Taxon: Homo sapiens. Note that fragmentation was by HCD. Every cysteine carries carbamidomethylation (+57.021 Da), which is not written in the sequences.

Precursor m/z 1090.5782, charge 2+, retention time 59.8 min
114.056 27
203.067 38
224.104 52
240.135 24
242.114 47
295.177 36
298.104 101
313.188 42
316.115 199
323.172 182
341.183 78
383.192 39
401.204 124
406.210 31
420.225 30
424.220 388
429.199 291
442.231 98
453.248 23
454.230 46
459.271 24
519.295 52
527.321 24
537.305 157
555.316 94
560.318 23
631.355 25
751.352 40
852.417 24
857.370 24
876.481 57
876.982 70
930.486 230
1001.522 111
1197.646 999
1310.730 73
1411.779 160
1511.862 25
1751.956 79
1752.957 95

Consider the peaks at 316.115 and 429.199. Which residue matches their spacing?
The spacing comes out at 113.084. That corresponds to leucine or isoleucine (L/I), residue mass 113.084.

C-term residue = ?
R, that is, arginine.

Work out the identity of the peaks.
114.056 -> b1, 203.067 -> int SD, 224.104 -> int PGS-H2O, 242.114 -> int PGS, 298.104 -> b3-H2O, 316.115 -> b3, 341.183 -> int PGSV, 383.192 -> int DIPG, 401.204 -> a4, 429.199 -> b4, 442.231 -> int PGSVT, 459.271 -> y4, 555.316 -> int PGSVTL, 560.318 -> y5, 631.355 -> y6, 852.417 -> b9-H2O, 876.481 -> y18 2+, 876.982 -> y18 2+ isotope, 930.486 -> y9, 1001.522 -> y10, 1197.646 -> y12, 1310.730 -> y13, 1411.779 -> y14, 1751.956 -> y18, 1752.957 -> y18 isotope

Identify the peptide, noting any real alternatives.
(+42.01)-ASDIPGSVTLPVAPMAATGQVR (prob. 99%)